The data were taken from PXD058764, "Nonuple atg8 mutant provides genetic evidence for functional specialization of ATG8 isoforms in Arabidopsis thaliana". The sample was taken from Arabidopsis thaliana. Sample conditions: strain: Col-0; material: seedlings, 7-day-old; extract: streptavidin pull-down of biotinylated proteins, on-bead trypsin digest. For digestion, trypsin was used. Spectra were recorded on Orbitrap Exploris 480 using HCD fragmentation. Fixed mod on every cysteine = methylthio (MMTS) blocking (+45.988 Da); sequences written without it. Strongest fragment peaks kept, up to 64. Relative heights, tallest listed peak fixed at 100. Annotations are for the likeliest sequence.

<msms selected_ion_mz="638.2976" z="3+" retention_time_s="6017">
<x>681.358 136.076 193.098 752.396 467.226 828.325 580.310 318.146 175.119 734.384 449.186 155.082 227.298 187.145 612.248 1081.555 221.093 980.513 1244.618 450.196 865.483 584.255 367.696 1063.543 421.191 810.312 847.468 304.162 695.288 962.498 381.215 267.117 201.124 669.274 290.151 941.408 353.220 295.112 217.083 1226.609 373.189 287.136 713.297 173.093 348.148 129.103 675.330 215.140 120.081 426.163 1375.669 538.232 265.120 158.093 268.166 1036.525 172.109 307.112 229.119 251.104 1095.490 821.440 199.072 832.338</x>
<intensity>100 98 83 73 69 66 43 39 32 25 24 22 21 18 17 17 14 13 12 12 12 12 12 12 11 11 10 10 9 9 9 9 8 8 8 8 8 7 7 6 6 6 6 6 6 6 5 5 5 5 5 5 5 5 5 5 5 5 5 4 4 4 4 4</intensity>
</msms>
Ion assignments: 136.076 immonium Y, 155.082 int(PG), 158.093 y1-NH3+, 173.093 int(AT), 175.119 y1+, 187.145 int(TI-CO), 193.098 a2+, 199.072 int(TD-H2O), 201.124 int(DL-CO), 215.140 int(TI), 217.083 int(TD), 221.093 b2+, 229.119 int(DL), 265.120 int(YT), 267.117 int(YM-CO), 287.136 y2-NH3+, 290.151 a3+, 295.112 int(YM), 304.162 y2+, 318.146 b3+, 367.696 y6-H2O++, 449.186 int(PGYM), 450.196 y3-NH3+, 467.226 y3+, 538.232 b5+, 580.310 y4+, 612.248 int(PGYMY), 669.274 b6+, 681.358 y5+, 713.297 int(PGYMYT), 734.384 y6-H2O+, 752.396 y6+, 832.338 b7+, 847.468 y7-H2O+, 865.483 y7+, 962.498 y8-H2O+, 980.513 y8+, 1063.543 y9-H2O+, 1081.555 y9+, 1226.609 y10-H2O+, 1244.618 y10+, 1375.669 y11+
Interpretation: GYPGYMYTDLATIYER
Confidence: confident
Formula: C88H125N19O27S; Matched intensity: 80%; Measured neutral mass: 1911.871 Da